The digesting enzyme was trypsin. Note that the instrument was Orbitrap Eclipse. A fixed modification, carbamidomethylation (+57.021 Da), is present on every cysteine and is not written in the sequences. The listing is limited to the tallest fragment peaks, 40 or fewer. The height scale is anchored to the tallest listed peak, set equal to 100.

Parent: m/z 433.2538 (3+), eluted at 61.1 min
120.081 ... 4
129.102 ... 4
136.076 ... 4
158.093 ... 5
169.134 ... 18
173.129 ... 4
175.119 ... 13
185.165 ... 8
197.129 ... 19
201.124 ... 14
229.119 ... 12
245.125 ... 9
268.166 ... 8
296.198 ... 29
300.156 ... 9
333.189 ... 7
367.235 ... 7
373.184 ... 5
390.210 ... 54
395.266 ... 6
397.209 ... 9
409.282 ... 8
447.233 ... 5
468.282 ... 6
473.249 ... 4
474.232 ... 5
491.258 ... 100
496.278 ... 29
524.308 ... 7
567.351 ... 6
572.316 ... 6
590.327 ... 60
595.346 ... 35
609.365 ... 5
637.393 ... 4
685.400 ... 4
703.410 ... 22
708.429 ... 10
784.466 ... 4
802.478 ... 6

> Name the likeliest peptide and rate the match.
VEAPVVIVTGASR [0.99]

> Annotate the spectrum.
158.093,y1-NH3
169.134,PV-CO internal
175.119,y1
197.129,PV internal
201.124,a2
229.119,b2
245.125,y2-NH3
268.166,APV internal
296.198,PVV internal
300.156,b3
333.189,y3
367.235,APVV internal
373.184,y4-NH3
390.210,y4
397.209,b4
409.282,PVVI internal
468.282,a5
473.249,y5-H2O
474.232,y5-NH3
491.258,y5
496.278,b5
567.351,a6
572.316,y6-H2O
590.327,y6
595.346,b6
685.400,y7-H2O
703.410,y7
708.429,b7
784.466,y8-H2O
802.478,y8

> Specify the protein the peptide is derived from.
3-oxoacyl-[acyl-carrier-protein] reductase (KIW84_052854, A0A9D5AFT2, Pisum sativum), residues 75 to 87.

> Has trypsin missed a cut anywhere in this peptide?
It has none.

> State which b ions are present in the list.
b2, b3, b4, b5, b6 and b7.